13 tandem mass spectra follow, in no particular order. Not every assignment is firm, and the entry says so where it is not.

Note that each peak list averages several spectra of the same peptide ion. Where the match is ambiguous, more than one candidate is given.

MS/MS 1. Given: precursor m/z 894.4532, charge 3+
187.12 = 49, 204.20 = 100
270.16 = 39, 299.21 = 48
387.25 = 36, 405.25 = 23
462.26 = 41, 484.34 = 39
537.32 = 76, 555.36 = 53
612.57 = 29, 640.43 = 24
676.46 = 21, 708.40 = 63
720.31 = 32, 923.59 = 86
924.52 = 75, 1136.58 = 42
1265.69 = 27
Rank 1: ISSVNAISALC(cam)EATGANVSEVAYAVGK
Certainty: tentative
Fragment assignments:
187.12 = 49 (y2-NH3), 204.20 = 100 (y2)
270.16 = 39 (b3-H2O), 299.21 = 48 (none)
387.25 = 36 (b4), 405.25 = 23 (none)
462.26 = 41 (y9^2+), 484.34 = 39 (none)
537.32 = 76 (y5), 555.36 = 53 (none)
612.57 = 29 (none), 640.43 = 24 (none)
676.46 = 21 (none), 708.40 = 63 (none)
720.31 = 32 (none), 923.59 = 86 (y9 or b19^2+)
924.52 = 75 (none), 1136.58 = 42 (y11)
1265.69 = 27 (none)

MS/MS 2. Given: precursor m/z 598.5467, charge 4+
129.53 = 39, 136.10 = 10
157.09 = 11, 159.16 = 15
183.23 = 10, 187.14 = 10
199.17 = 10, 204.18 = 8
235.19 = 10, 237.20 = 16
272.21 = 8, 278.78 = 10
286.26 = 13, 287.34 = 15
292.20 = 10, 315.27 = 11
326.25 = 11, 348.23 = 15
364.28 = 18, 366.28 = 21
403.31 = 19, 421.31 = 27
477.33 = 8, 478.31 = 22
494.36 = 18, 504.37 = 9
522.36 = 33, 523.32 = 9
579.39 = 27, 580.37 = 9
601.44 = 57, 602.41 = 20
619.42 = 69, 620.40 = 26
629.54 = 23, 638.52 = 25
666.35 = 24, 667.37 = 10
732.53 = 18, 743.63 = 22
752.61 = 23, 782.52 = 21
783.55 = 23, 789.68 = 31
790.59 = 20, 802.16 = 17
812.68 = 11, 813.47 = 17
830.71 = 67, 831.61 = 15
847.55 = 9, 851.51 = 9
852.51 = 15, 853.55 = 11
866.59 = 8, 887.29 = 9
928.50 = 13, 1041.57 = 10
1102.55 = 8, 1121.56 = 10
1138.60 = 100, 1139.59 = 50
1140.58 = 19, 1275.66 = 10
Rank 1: KYEPTIGVEVHPLDFSTNC(cam)GK
Certainty: firm
Modifications: carbamidomethylation on C19; Formula: C106H163N27O34S; Order not fixed by the main ion series: K1-Y2, P4-T5, E9-V10, G20-K21
Fragment assignments:
129.53 = 39 (none), 136.10 = 10 (immonium Y)
157.09 = 11 (none), 159.16 = 15 (none)
183.23 = 10 (none), 187.14 = 10 (none)
199.17 = 10 (none), 204.18 = 8 (y2)
235.19 = 10 (none), 237.20 = 16 (none)
272.21 = 8 (none), 278.78 = 10 (none)
286.26 = 13 (none), 287.34 = 15 (none)
292.20 = 10 (b2), 315.27 = 11 (none)
326.25 = 11 (none), 348.23 = 15 (none)
364.28 = 18 (y3), 366.28 = 21 (none)
403.31 = 19 (b3-H2O), 421.31 = 27 (b3)
477.33 = 8 (none), 478.31 = 22 (y4)
494.36 = 18 (none), 504.37 = 9 (none)
522.36 = 33 (none), 523.32 = 9 (none)
579.39 = 27 (y5), 580.37 = 9 (y5 13C)
601.44 = 57 (b5-H2O), 602.41 = 20 (none)
619.42 = 69 (b5), 620.40 = 26 (b5 13C)
629.54 = 23 (y11-H2O^2+), 638.52 = 25 (y11^2+)
666.35 = 24 (y6), 667.37 = 10 (y6 13C)
732.53 = 18 (b6 or b13^2+), 743.63 = 22 (none)
752.61 = 23 (y13^2+), 782.52 = 21 (none)
783.55 = 23 (none), 789.68 = 31 (b7 or b14^2+)
790.59 = 20 (none), 802.16 = 17 (y14^2+)
812.68 = 11 (none), 813.47 = 17 (y7)
830.71 = 67 (y15^2+), 831.61 = 15 (none)
847.55 = 9 (none), 851.51 = 9 (none)
852.51 = 15 (none), 853.55 = 11 (none)
866.59 = 8 (none), 887.29 = 9 (y16^2+)
928.50 = 13 (y8), 1041.57 = 10 (y9)
1102.55 = 8 (none), 1121.56 = 10 (y10-NH3)
1138.60 = 100 (y10), 1139.59 = 50 (y10 13C)
1140.58 = 19 (none), 1275.66 = 10 (y11)

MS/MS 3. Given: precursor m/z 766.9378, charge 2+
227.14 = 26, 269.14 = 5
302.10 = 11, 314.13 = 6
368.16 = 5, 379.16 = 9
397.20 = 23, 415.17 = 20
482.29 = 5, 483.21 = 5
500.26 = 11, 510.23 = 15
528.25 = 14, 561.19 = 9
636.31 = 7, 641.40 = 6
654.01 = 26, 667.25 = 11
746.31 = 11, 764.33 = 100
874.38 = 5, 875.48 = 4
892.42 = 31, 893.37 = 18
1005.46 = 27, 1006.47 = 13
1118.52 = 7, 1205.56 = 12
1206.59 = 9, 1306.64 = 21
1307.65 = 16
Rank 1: ILTSLIKPGGGEYGK
Certainty: firm
Modifications: none; Formula: C70H117N17O21; Order not fixed by the main ion series: G9-K15
Fragment assignments:
227.14 = 26 (b2), 269.14 = 5 (none)
302.10 = 11 (none), 314.13 = 6 (none)
368.16 = 5 (none), 379.16 = 9 (none)
397.20 = 23 (b4-H2O), 415.17 = 20 (b4)
482.29 = 5 (none), 483.21 = 5 (none)
500.26 = 11 (a5), 510.23 = 15 (b5-H2O)
528.25 = 14 (b5), 561.19 = 9 (none)
636.31 = 7 (none), 641.40 = 6 (b6)
654.01 = 26 (y13^2+), 667.25 = 11 (y7)
746.31 = 11 (y8-H2O), 764.33 = 100 (y8)
874.38 = 5 (y9-H2O), 875.48 = 4 (none)
892.42 = 31 (y9), 893.37 = 18 (y9 13C)
1005.46 = 27 (y10), 1006.47 = 13 (y10 13C)
1118.52 = 7 (y11), 1205.56 = 12 (y12)
1206.59 = 9 (y12 13C), 1306.64 = 21 (y13)
1307.65 = 16 (y13 13C)

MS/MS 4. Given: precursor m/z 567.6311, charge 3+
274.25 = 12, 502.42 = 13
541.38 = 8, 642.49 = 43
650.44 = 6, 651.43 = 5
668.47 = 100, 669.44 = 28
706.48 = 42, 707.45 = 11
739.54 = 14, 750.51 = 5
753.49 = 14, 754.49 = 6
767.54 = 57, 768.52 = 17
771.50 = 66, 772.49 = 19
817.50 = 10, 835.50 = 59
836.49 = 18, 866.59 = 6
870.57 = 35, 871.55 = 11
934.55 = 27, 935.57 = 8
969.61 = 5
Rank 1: HVVFGQVVEGM(ox)DIVR
Certainty: good
Modifications: oxidation on M11; Formula: C75H121N21O22S; Order not fixed by the main ion series: H1-Q6, G10-M11, D12-I13, V14-R15
Fragment assignments:
274.25 = 12 (y2), 502.42 = 13 (y4)
541.38 = 8 (none), 642.49 = 43 (none)
650.44 = 6 (b6-H2O), 651.43 = 5 (none)
668.47 = 100 (b6), 669.44 = 28 (b6 13C)
706.48 = 42 (y6), 707.45 = 11 (y6 13C)
739.54 = 14 (a7), 750.51 = 5 (b7-NH3)
753.49 = 14 (none), 754.49 = 6 (none)
767.54 = 57 (b7), 768.52 = 17 (b7 13C)
771.50 = 66 (none), 772.49 = 19 (none)
817.50 = 10 (y7-H2O), 835.50 = 59 (y7)
836.49 = 18 (y7 13C), 866.59 = 6 (b8)
870.57 = 35 (none), 871.55 = 11 (none)
934.55 = 27 (y8), 935.57 = 8 (y8 13C)
969.61 = 5 (none)

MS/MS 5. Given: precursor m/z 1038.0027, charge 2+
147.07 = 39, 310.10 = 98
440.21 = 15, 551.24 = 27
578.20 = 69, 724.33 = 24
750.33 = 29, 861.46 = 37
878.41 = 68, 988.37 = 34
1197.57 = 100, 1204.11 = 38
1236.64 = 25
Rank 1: GVHFHATQPLFVSGGDDYK
Certainty: good
Modifications: none; Formula: C95H135N25O28; Order not fixed by the main ion series: G1-H5, A6-T7, L10-D17
Fragment assignments:
147.07 = 39 (y1), 310.10 = 98 (y2)
440.21 = 15 (none), 551.24 = 27 (y10^2+)
578.20 = 69 (b5), 724.33 = 24 (y7-NH3)
750.33 = 29 (b7), 861.46 = 37 (b8-NH3)
878.41 = 68 (b8), 988.37 = 34 (none)
1197.57 = 100 (y11), 1204.11 = 38 (none)
1236.64 = 25 (none)

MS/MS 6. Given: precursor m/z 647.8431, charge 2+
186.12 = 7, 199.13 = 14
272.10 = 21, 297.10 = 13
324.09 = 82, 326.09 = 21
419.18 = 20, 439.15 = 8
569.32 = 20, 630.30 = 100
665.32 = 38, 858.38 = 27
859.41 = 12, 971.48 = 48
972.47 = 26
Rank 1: HWILDPIDGTK
Certainty: good
Modifications: none; Formula: C60H91N15O17; Order not fixed by the main ion series: H1-W2, L4-D5, P6-K11
Fragment assignments:
186.12 = 7 (none), 199.13 = 14 (none)
272.10 = 21 (none), 297.10 = 13 (none)
324.09 = 82 (b2), 326.09 = 21 (none)
419.18 = 20 (b3-H2O), 439.15 = 8 (none)
569.32 = 20 (none), 630.30 = 100 (y6)
665.32 = 38 (b5), 858.38 = 27 (y8)
859.41 = 12 (y8 13C), 971.48 = 48 (y9)
972.47 = 26 (none)

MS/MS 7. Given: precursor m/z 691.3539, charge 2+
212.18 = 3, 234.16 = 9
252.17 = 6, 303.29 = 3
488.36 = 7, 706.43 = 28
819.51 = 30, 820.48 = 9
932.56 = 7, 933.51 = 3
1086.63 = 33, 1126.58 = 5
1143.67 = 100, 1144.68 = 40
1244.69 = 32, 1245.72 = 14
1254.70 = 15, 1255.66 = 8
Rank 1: HTGPGLLSMANAGR
Certainty: firm
Modifications: none; Formula: C57H96N20O18S; Order not fixed by the main ion series: P4-G5, S8-M9, A10-N11, A12-R14
Fragment assignments:
212.18 = 3 (none), 234.16 = 9 (none)
252.17 = 6 (none), 303.29 = 3 (y3)
488.36 = 7 (y5), 706.43 = 28 (y7)
819.51 = 30 (y8), 820.48 = 9 (y8 13C)
932.56 = 7 (y9), 933.51 = 3 (y9 13C)
1086.63 = 33 (y11), 1126.58 = 5 (y12-NH3)
1143.67 = 100 (y12), 1144.68 = 40 (y12 13C)
1244.69 = 32 (y13), 1245.72 = 14 (y13 13C)
1254.70 = 15 (none), 1255.66 = 8 (none)

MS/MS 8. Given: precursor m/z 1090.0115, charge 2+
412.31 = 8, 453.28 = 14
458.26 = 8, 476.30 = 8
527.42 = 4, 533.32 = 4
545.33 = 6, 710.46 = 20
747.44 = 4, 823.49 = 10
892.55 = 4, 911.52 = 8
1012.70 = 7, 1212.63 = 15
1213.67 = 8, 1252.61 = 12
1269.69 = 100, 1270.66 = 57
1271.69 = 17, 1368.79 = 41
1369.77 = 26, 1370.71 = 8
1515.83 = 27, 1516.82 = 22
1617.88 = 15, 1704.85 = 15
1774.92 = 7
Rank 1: GLSMSSTFVGNSTSIQEMFR
Certainty: tentative
Competing matches: GLSM(ox)ASTFVGNSTSIQEMFR [tentative]
Fragment assignments (best match):
412.31 = 8 (none), 453.28 = 14 (y3)
458.26 = 8 (b5-H2O), 476.30 = 8 (b5)
527.42 = 4 (none), 533.32 = 4 (none)
545.33 = 6 (b6-H2O), 710.46 = 20 (y5)
747.44 = 4 (none), 823.49 = 10 (y6)
892.55 = 4 (none), 911.52 = 8 (none)
1012.70 = 7 (none), 1212.63 = 15 (y10)
1213.67 = 8 (y10 13C), 1252.61 = 12 (b13-NH3 or y11-NH3)
1269.69 = 100 (y11), 1270.66 = 57 (y11 13C)
1271.69 = 17 (none), 1368.79 = 41 (y12)
1369.77 = 26 (y12 13C), 1370.71 = 8 (none)
1515.83 = 27 (y13), 1516.82 = 22 (y13 13C)
1617.88 = 15 (none), 1704.85 = 15 (none)
1774.92 = 7 (none)

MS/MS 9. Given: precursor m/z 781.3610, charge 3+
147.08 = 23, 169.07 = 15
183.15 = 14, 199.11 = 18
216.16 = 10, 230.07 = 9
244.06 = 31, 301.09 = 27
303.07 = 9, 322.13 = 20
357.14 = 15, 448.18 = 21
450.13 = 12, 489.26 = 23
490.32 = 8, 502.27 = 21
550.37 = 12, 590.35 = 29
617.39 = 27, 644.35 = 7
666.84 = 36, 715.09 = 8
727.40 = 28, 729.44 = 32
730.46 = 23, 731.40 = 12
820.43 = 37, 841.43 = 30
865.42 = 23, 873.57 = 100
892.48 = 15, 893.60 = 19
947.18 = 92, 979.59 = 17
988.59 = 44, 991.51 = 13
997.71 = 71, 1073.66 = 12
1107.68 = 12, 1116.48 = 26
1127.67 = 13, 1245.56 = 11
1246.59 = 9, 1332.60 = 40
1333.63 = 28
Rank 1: GAGYTFGQDISEQFNHTN(deam)NLK
Certainty: tentative
Competing matches: GAGYTFGQDISEQFNHTNN(deam)LK [tentative]
The peaks do not settle the modification site.
Fragment assignments (best match):
147.08 = 23 (y1), 169.07 = 15 (b3-NH3)
183.15 = 14 (none), 199.11 = 18 (none)
216.16 = 10 (none), 230.07 = 9 (none)
244.06 = 31 (none), 301.09 = 27 (none)
303.07 = 9 (none), 322.13 = 20 (none)
357.14 = 15 (y3-NH3), 448.18 = 21 (none)
450.13 = 12 (b5), 489.26 = 23 (y4)
490.32 = 8 (y4 13C), 502.27 = 21 (none)
550.37 = 12 (none), 590.35 = 29 (y5)
617.39 = 27 (none), 644.35 = 7 (none)
666.84 = 36 (y11^2+), 715.09 = 8 (none)
727.40 = 28 (y6), 729.44 = 32 (none)
730.46 = 23 (none), 731.40 = 12 (none)
820.43 = 37 (none), 841.43 = 30 (y7)
865.42 = 23 (none), 873.57 = 100 (y15^2+)
892.48 = 15 (none), 893.60 = 19 (none)
947.18 = 92 (y16^2+), 979.59 = 17 (none)
988.59 = 44 (y8), 991.51 = 13 (none)
997.71 = 71 (y17^2+), 1073.66 = 12 (none)
1107.68 = 12 (y19^2+), 1116.48 = 26 (y9)
1127.67 = 13 (none), 1245.56 = 11 (y10)
1246.59 = 9 (y10 13C), 1332.60 = 40 (y11)
1333.63 = 28 (y11 13C)

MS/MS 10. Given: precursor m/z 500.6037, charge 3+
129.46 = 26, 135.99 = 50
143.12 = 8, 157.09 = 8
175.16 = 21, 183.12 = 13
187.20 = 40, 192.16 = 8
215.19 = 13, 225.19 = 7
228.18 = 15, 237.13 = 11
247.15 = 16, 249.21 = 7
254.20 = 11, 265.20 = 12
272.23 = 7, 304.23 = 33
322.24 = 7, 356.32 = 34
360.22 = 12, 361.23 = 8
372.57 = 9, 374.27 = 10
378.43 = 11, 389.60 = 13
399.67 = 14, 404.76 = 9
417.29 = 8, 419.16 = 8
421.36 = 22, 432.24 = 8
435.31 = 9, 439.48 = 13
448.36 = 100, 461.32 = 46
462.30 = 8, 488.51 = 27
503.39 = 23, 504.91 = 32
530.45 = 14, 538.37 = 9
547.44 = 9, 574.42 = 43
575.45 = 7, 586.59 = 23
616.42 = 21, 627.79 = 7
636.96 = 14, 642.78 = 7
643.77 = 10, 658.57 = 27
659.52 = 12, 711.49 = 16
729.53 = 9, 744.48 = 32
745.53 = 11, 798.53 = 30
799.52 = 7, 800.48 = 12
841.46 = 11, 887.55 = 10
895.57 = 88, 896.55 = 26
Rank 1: GGIYTLPSHLSGAAR
Certainty: firm
Modifications: none; Formula: C66H106N20O20; Order not fixed by the main ion series: G1-I3, Y4-T5, G12-A14
Fragment assignments:
129.46 = 26 (none), 135.99 = 50 (immonium Y)
143.12 = 8 (none), 157.09 = 8 (none)
175.16 = 21 (y1), 183.12 = 13 (none)
187.20 = 40 (none), 192.16 = 8 (none)
215.19 = 13 (none), 225.19 = 7 (none)
228.18 = 15 (b3), 237.13 = 11 (none)
247.15 = 16 (none), 249.21 = 7 (none)
254.20 = 11 (none), 265.20 = 12 (none)
272.23 = 7 (none), 304.23 = 33 (none)
322.24 = 7 (none), 356.32 = 34 (y7^2+ or y4-H2O)
360.22 = 12 (none), 361.23 = 8 (none)
372.57 = 9 (none), 374.27 = 10 (y4)
378.43 = 11 (none), 389.60 = 13 (none)
399.67 = 14 (none), 404.76 = 9 (none)
417.29 = 8 (none), 419.16 = 8 (none)
421.36 = 22 (none), 432.24 = 8 (none)
435.31 = 9 (none), 439.48 = 13 (none)
448.36 = 100 (y9^2+), 461.32 = 46 (y5)
462.30 = 8 (y5 13C), 488.51 = 27 (none)
503.39 = 23 (none), 504.91 = 32 (y10^2+)
530.45 = 14 (none), 538.37 = 9 (none)
547.44 = 9 (none), 574.42 = 43 (y6)
575.45 = 7 (y6 13C), 586.59 = 23 (none)
616.42 = 21 (none), 627.79 = 7 (none)
636.96 = 14 (y12^2+), 642.78 = 7 (none)
643.77 = 10 (none), 658.57 = 27 (none)
659.52 = 12 (none), 711.49 = 16 (y7)
729.53 = 9 (none), 744.48 = 32 (none)
745.53 = 11 (none), 798.53 = 30 (y8)
799.52 = 7 (y8 13C), 800.48 = 12 (none)
841.46 = 11 (none), 887.55 = 10 (none)
895.57 = 88 (y9), 896.55 = 26 (y9 13C)

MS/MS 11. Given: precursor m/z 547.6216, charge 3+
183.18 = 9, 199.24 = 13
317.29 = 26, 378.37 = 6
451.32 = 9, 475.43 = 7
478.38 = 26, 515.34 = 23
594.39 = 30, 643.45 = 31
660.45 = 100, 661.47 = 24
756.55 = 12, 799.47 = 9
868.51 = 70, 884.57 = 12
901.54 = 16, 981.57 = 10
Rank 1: HLNLDFQLQDGGRK
Certainty: good
Modifications: none; Formula: C71H113N23O22; Order not fixed by the main ion series: H1-N3, D5-F6, Q9-K14
Fragment assignments:
183.18 = 9 (b3^2+), 199.24 = 13 (none)
317.29 = 26 (none), 378.37 = 6 (y7-H2O^2+)
451.32 = 9 (y8^2+), 475.43 = 7 (none)
478.38 = 26 (b4), 515.34 = 23 (y5-NH3)
594.39 = 30 (none), 643.45 = 31 (y6-NH3)
660.45 = 100 (y6), 661.47 = 24 (y6 13C)
756.55 = 12 (y7-NH3), 799.47 = 9 (none)
868.51 = 70 (b7), 884.57 = 12 (y8-NH3)
901.54 = 16 (y8), 981.57 = 10 (b8)

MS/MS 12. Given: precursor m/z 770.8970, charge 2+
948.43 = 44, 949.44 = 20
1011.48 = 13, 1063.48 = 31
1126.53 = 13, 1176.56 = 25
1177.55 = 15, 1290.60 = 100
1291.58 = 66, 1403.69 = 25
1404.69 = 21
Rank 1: HLNLDFQLQEAGR
Certainty: good
Modifications: none; Formula: C67H105N21O21; Order not fixed by the main ion series: F6-R13
Fragment assignments:
948.43 = 44 (y8), 949.44 = 20 (y8 13C)
1011.48 = 13 (none), 1063.48 = 31 (y9)
1126.53 = 13 (none), 1176.56 = 25 (y10)
1177.55 = 15 (y10 13C), 1290.60 = 100 (y11)
1291.58 = 66 (y11 13C), 1403.69 = 25 (y12)
1404.69 = 21 (y12 13C)

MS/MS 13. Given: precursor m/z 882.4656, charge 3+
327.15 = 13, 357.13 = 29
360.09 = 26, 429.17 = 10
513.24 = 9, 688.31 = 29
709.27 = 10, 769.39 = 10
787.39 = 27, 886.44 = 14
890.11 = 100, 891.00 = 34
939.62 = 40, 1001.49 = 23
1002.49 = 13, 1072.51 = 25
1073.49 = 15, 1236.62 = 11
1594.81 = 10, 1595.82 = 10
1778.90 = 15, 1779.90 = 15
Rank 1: ISGLVAAGVVPSPFDYADVVTTTTHK
Certainty: good
Modifications: none; Formula: C120H189N29O38; Order not fixed by the main ion series: I1-V9, P11-S12, P13-Y16, T21-K26
Fragment assignments:
327.15 = 13 (none), 357.13 = 29 (none)
360.09 = 26 (none), 429.17 = 10 (none)
513.24 = 9 (a6), 688.31 = 29 (y6)
709.27 = 10 (none), 769.39 = 10 (y7-H2O)
787.39 = 27 (y7), 886.44 = 14 (y8)
890.11 = 100 (y16^2+), 891.00 = 34 (none)
939.62 = 40 (y17^2+), 1001.49 = 23 (y9)
1002.49 = 13 (y9 13C), 1072.51 = 25 (y10)
1073.49 = 15 (y10 13C), 1236.62 = 11 (none)
1594.81 = 10 (y14), 1595.82 = 10 (y14 13C)
1778.90 = 15 (y16), 1779.90 = 15 (y16 13C)

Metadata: The sample material stems from Zea mays. Peptide fragmentation: HCD. Expect fragment mass errors of up to 0.5 m/z.